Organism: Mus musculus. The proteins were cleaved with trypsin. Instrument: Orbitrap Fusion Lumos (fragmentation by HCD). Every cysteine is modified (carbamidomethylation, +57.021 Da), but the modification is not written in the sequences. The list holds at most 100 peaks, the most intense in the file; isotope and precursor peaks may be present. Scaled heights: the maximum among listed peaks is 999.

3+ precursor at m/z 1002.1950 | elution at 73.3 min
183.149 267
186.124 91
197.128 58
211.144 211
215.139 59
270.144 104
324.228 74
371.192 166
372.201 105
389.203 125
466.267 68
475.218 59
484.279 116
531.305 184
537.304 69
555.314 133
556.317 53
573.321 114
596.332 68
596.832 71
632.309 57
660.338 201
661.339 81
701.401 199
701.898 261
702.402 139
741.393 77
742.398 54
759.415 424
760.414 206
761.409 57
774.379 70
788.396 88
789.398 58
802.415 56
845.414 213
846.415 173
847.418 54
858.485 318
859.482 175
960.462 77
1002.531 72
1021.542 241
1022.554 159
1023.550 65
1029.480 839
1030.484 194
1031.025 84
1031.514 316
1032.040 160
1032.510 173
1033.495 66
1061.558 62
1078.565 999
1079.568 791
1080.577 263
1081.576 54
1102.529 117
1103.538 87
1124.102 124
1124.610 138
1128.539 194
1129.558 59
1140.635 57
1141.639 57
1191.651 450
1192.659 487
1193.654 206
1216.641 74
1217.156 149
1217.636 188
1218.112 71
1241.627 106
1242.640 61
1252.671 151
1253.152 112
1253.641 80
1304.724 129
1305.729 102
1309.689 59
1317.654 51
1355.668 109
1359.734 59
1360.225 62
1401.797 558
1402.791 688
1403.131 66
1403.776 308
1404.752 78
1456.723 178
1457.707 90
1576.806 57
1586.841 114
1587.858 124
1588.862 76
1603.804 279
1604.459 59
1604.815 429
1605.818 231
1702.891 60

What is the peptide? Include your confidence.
{"SSITLAWGKPVYDGGAPIIGYVVEMRPK": "high"}

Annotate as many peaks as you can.
531.305: y4+, 660.338: y5+, 858.485: y7+, 1021.542: y8+, 1078.565: y9+, 1191.651: y10+, 596.332: y10++, 1304.724: y11+, 1401.797: y12+, 701.401: y12++, 1586.841: y15+, 1031.025: y19++, 1216.641: y22++, 389.203: b4+, 573.321: b6+, 759.415: b7+, 1140.635: b11+, 1603.804: b16+, 802.415: b16++, 1061.558: y9-NH3+, 270.144: b3-H2O+, 371.192: b4-H2O+, 484.279: b5-H2O+, 555.314: b6-H2O+, 741.393: b7-H2O+, 324.228: int. PII, 372.201: int. WGK, 475.218: int. PVYD, 556.317: b6-H2O+ isotope, 596.832: y10++ isotope, 661.339: y5+ isotope, 701.898: y12++ isotope, 702.402: y12++ 2nd isotope, 742.398: b7-H2O+ isotope, 760.414: b7+ isotope, 859.482: y7+ isotope, 1022.554: y8+ isotope, 1023.550: y8+ 2nd isotope, 1079.568: y9+ isotope, 1080.577: y9+ 2nd isotope, 1081.576: y9+ 3rd isotope, 1141.639: b11+ isotope, 1192.659: y10+ isotope, 1193.654: y10+ 2nd isotope, 1305.729: y11+ isotope, 1402.791: y12+ isotope, 1587.858: y15+ isotope, 1588.862: y15+ 2nd isotope, 1604.815: b16+ isotope, 1605.818: b16+ 2nd isotope

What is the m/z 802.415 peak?
Peak at m/z 802.415, assigned b16++: the first 16 residues (SSITLAWGKPVYDGGA), charge 2+.

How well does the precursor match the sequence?
Theoretical m/z = 1002.2037, thus error = -8.7 ppm.